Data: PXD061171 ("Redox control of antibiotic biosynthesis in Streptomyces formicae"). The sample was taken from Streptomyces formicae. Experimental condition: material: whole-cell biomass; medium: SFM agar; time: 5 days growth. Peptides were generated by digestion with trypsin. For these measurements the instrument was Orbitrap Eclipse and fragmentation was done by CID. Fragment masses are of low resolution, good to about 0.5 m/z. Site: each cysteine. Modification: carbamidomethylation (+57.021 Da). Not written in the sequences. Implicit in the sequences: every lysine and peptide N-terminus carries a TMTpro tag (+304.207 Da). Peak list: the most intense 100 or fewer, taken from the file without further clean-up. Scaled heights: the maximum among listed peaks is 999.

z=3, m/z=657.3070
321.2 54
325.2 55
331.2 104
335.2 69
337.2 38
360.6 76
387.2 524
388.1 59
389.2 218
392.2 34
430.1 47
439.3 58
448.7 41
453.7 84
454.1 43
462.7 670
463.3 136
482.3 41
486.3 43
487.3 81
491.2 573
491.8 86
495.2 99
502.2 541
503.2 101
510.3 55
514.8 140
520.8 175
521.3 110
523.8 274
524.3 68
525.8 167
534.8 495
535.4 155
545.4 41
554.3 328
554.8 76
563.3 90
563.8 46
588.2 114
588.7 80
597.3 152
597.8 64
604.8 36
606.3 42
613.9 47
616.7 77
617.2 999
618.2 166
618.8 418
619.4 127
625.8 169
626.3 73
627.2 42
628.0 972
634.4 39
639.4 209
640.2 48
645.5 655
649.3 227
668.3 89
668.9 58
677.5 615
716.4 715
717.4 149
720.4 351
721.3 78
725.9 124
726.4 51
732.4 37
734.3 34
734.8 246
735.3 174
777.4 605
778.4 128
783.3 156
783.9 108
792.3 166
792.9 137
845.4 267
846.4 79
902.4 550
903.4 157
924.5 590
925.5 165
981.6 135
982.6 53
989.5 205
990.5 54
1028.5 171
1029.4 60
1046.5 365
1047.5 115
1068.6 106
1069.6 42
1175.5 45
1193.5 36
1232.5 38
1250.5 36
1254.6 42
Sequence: SEQAGFGSGEVDDPDR
Confidence in the match: very strong, 99%
Alternatives: nothing close
Mods: only the fixed ones | Formula: C75[13C]7H125N21[15N]2O33 | Monoisotopic mass: 1968.8986 Da | Precursor mass error: +0.3 ppm | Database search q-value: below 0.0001 | Source protein: Putative secreted alkaline phosphatase (KY5_2046, A0A291Q6J6) | Taxon: Streptomyces formicae | Observed mass: 1968.899 Da | Order taken from the database: P14-R16
Marked peaks: 387.2 (y(3)); 502.2 (y(4)); 617.2 (y(5)); 716.4 (y(6)); 845.4 (y(7)); 902.4 (y(8)); 989.5 (y(9)); 495.2 (y(9)++); 1046.5 (y(10)); 523.8 (y(10)++); 1193.5 (y(11)); 597.3 (y(11)++); 1250.5 (y(12)); 625.8 (y(12)++); 392.2 (b(1)); 521.3 (b(2)); 649.3 (b(3)); 720.4 (b(4)); 777.4 (b(5)); 924.5 (b(6)); 981.6 (b(7)); 1068.6 (b(8)); 534.8 (b(8)++); 563.3 (b(9)++); 1254.6 (b(10)); 628.0 (b(10)++); 677.5 (b(11)++); 734.8 (b(12)++); 792.3 (b(13)++); 1028.5 (y(10)-H2O); 514.8 (y(10)-H2O++); 1175.5 (y(11)-H2O); 525.8 (b(8)-H2O++); 554.3 (b(9)-H2O++); 618.8 (b(10)-H2O++); 388.1 (y(3) 13C); 503.2 (y(4) 13C); 618.2 (y(5) 13C); 717.4 (y(6) 13C); 721.3 (b(4) 13C); 778.4 (b(5) 13C); 846.4 (y(7) 13C); 903.4 (y(8) 13C); 925.5 (b(6) 13C); 982.6 (b(7) 13C); 990.5 (y(9) 13C); 1029.4 (y(10)-H2O 13C); 1047.5 (y(10) 13C); 1069.6 (b(8) 13C)